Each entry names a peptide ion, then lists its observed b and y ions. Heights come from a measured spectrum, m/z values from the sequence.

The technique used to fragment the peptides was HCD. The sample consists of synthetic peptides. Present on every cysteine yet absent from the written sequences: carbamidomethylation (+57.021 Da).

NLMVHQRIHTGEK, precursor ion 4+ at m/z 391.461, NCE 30
147.113,35% y(1)
217.616,9% y(4) 2+
228.134,7% b(2)
276.155,6% y(2)
286.145,2% y(5) 2+
333.177,25% y(3)
369.200,90% y(9) 3+
402.223,68% y(10) 3+
420.738,6% y(7) 2+
434.225,41% y(4)
440.235,15% b(7) 2+
445.903,53% y(11) 3+
483.598,5% y(12) 3+
484.767,48% y(8) 2+
553.297,100% y(9) 2+
571.283,9% y(5)
595.302,10% b(5)
602.831,40% y(10) 2+
668.351,14% y(11) 2+
684.367,3% y(6)
840.469,7% y(7)
968.527,9% y(8)

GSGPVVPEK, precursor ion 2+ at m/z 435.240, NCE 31
145.061,14% b(2)
147.113,27% y(1)
202.082,1% b(3)
276.155,6% y(2)
299.135,2% b(4)
334.703,81% y(6) 2+
363.213,40% y(7) 2+
373.208,100% y(3)
398.203,4% b(5)
406.729,3% y(8) 2+
472.277,46% y(4)
497.272,5% b(6)
571.345,31% y(5)
668.398,25% y(6)
725.419,23% y(7)

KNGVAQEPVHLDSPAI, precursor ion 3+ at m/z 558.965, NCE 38
132.102,100% y(1)
203.139,4% y(2)
243.145,10% b(2)
300.192,6% y(3)
364.190,3% b(7) 2+
399.235,9% b(4)
470.272,11% b(5)
530.780,48% b(10) 2+
587.322,13% b(11) 2+
598.331,11% b(6)
644.836,48% b(12) 2+
688.352,33% b(13) 2+
688.364,33% y(13) 2+
727.373,15% b(7)
736.878,4% b(14) 2+
772.397,3% b(15) 2+
824.426,3% b(8)
923.495,37% b(9)
1060.553,7% b(10)

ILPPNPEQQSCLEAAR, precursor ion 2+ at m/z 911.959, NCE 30
175.119,1% y(1)
227.175,1% b(2)
317.193,1% y(3)
644.801,2% y(11) 2+
701.823,1% y(12) 2+
750.349,4% y(13) 2+
798.875,100% y(14) 2+
806.383,1% y(7)
855.417,1% y(15) 2+
934.441,1% y(8)
1062.500,1% y(9)
1288.595,4% y(11)
1402.638,1% y(12)
1499.691,2% y(13)
1596.744,1% y(14)

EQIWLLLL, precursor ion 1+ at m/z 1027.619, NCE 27
371.193,74% b(3)
557.272,68% b(4)
670.356,76% b(5)
783.440,100% b(6)
896.524,67% b(7)

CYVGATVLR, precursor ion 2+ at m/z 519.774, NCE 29
175.119,4% y(1)
288.203,2% y(2)
324.101,48% b(2)
387.271,3% y(3)
423.170,18% b(3)
480.191,2% b(4)
488.319,10% y(4)
559.356,9% y(5)
616.378,100% y(6)
715.446,99% y(7)
878.509,9% y(8)

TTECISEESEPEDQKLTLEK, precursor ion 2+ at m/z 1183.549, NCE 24
276.155,18% y(2)
389.239,21% y(3)
490.287,19% y(4)
492.176,25% b(4)
859.525,45% y(7)
1017.980,24% y(17) 2+
1082.502,33% y(18) 2+
1166.452,29% b(10)
1200.647,100% y(10)
1329.690,20% y(11)
1416.722,46% y(12)
1507.574,20% b(13)
1674.807,20% y(14)
1761.839,22% y(15)
1874.923,23% y(16)

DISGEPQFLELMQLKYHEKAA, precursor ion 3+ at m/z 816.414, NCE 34
161.092,5% y(2)
229.118,100% b(2)
289.187,29% y(3)
316.150,23% b(3)
418.230,16% y(4)
502.214,12% b(5)
555.289,25% y(5)
666.361,7% y(11) 2+
718.352,24% y(6)
730.882,6% y(12) 2+
787.424,8% y(13) 2+
846.447,16% y(7)
860.958,12% y(14) 2+
959.531,12% y(8)
973.514,54% y(16) 2+
1066.546,6% y(18) 2+
1087.589,10% y(9)
1110.062,14% y(19) 2+
1218.630,17% y(10)
1331.714,7% y(11)

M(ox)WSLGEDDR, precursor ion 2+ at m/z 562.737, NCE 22
175.119,4% y(1)
290.146,15% y(2)
334.122,65% b(2)
405.173,5% y(3)
421.154,23% b(3)
534.238,14% b(4)
591.237,64% y(5)
704.321,36% y(6)
791.353,100% y(7)
977.432,11% y(8)

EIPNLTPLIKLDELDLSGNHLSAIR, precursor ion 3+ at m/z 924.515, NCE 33
175.119,27% y(1)
243.134,15% b(2)
288.203,7% y(2)
348.711,10% y(6) 2+
359.240,5% y(3)
434.243,6% y(8) 2+
446.272,28% y(4)
477.759,12% y(9) 2+
534.301,20% y(10) 2+
559.356,20% y(5)
696.415,19% y(6)
712.878,9% y(13) 2+
770.392,9% y(14) 2+
810.458,13% y(7)
826.934,11% y(15) 2+
867.480,36% y(8)
890.981,23% y(16) 2+
947.523,24% y(17) 2+
954.512,46% y(9)
1004.065,7% y(18) 2+
1038.565,7% b(19) 2+
1052.592,100% y(19) 2+
1067.596,37% y(10)
1103.115,47% y(20) 2+
1159.658,11% y(21) 2+
1182.623,29% y(11)
1216.679,12% y(22) 2+
1265.205,36% y(23) 2+
1295.707,16% y(12)
1424.749,14% y(13)
1539.776,20% y(14)
1652.860,16% y(15)
1780.955,9% y(16)

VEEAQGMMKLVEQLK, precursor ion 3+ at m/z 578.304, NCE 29
147.113,5% y(1)
229.118,33% b(2)
260.197,6% y(2)
358.161,4% b(3)
388.255,4% y(3)
429.276,1% y(7) 2+
494.797,2% y(8) 2+
517.298,8% y(4)
560.317,1% y(9) 2+
588.828,13% y(10) 2+
616.366,7% y(5)
652.857,13% y(11) 2+
688.375,32% y(12) 2+
729.451,9% y(6)
752.897,100% y(13) 2+
817.418,67% y(14) 2+
857.545,7% y(7)
988.586,7% y(8)
1117.538,3% b(10)
1119.626,3% y(9)
1176.648,11% y(10)
1304.707,1% y(11)

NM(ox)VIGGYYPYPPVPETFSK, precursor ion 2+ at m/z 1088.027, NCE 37
147.113,4% y(1)
234.145,7% y(2)
262.086,100% b(2)
361.154,39% b(3)
381.213,7% y(3)
474.238,4% b(4)
482.261,11% y(4)
588.281,2% b(6)
611.304,4% y(5)
708.356,70% y(6)
904.477,8% y(8)
1001.530,53% y(9)
1164.594,1% y(10)
1261.646,3% y(11)
1424.710,1% y(12)

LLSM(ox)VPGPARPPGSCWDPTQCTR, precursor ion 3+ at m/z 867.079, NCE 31
175.119,1% y(1)
227.175,4% b(2)
314.207,3% b(3)
381.682,1% y(6) 2+
461.243,6% b(4)
560.311,3% b(5)
762.356,21% y(6)
781.330,2% y(13) 2+
859.380,1% y(14) 2+
877.383,1% y(7)
943.425,3% y(16) 2+
971.936,5% y(17) 2+
1020.462,100% y(18) 2+
1069.997,5% y(19) 2+
1143.514,1% y(20) 2+
1187.030,4% y(21) 2+
1561.652,1% y(13)

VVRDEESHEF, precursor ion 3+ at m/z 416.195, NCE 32
166.086,27% y(1)
178.126,1% b(3) 2+
199.144,5% b(2)
235.640,2% b(4) 2+
295.129,5% y(2)
355.245,2% b(3)
432.188,15% y(3)
470.272,14% b(4)
476.728,5% b(8) 2+
519.220,17% y(4)
524.720,35% y(8) 2+
541.249,3% b(9) 2+
574.254,100% y(9) 2+
648.262,5% y(5)
728.357,7% b(6)
777.305,2% y(6)
815.389,16% b(7)
892.332,4% y(7)